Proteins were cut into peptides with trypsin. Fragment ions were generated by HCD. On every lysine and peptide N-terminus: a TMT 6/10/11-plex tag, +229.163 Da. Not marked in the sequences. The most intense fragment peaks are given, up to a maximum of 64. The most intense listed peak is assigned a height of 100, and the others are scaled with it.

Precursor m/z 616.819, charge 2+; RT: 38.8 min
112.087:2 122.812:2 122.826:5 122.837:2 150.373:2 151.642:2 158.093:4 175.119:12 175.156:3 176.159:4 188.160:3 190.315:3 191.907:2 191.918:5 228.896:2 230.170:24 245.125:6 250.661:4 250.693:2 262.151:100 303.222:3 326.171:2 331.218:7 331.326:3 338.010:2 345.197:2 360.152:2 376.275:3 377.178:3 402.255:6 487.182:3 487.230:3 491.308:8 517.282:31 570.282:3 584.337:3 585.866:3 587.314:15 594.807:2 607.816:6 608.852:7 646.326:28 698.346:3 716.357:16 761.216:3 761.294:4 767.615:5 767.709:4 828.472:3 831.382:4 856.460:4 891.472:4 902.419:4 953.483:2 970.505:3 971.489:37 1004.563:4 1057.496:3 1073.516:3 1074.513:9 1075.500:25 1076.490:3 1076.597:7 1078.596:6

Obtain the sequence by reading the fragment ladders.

The neutral mass is 1231.623 Da for the 2+ precursor at m/z 616.819.

y series, reading in from the C-terminus, initial value water plus a proton (19.018):
y1 175.119: +156.101 = R
y2 262.151: +87.032 = S
y3 377.178: +115.027 = D
y5 587.314: +210.136 = a mass that would fit L/I + P
y6 716.357: +129.043 = possibly E
y7 831.382: +115.025 = D
y8 902.419: +71.037 = A
Final y -> MH+: 330.21 = T with the terminal +229.16

b ions read from the N-terminal end; the starting point is a proton (1.007):
b1 331.218: +330.211 = T with the terminal +229.16
b2 402.255: +71.037 = A
b3 517.282: +115.027 = D
b4 646.326: +129.044 = possibly E
b6 856.460: +210.134 = a mass that would fit L/I + P
b7 971.489: +115.029 = D
Last b -> MH+ - H2O (whole peptide): 243.13 = a mass that would fit R + S

Together the steps give TAD<gap 129.044><gap 210.134>DSR, with each open stretch written as its mass.

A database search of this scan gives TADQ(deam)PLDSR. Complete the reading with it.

The gap of 129.044 is Q(deam), calculated 129.043.
The gap of 210.134 is PL, calculated 210.137.
Peptide mass: 1231.625 Da (calculated).

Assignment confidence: secure
Ion assignments: Imm-R-NH3 = 112.087, y1-NH3 = 158.093, y1 = 175.119, intact tag = 230.170, y2-NH3 = 245.125, y2 = 262.151, a1 = 303.222, int(PLD) = 326.171, b1 = 331.218, y3-NH3 = 360.152, y3 = 377.178, b2 = 402.255, b3 = 517.282, y5 = 587.314, precursor-H2O^2+ = 607.816, b4 = 646.326, y6-H2O = 698.346, y6 = 716.357, a6 = 828.472, y7 = 831.382, b6 = 856.460, y8 = 902.419, b7-H2O = 953.483, b7 = 971.489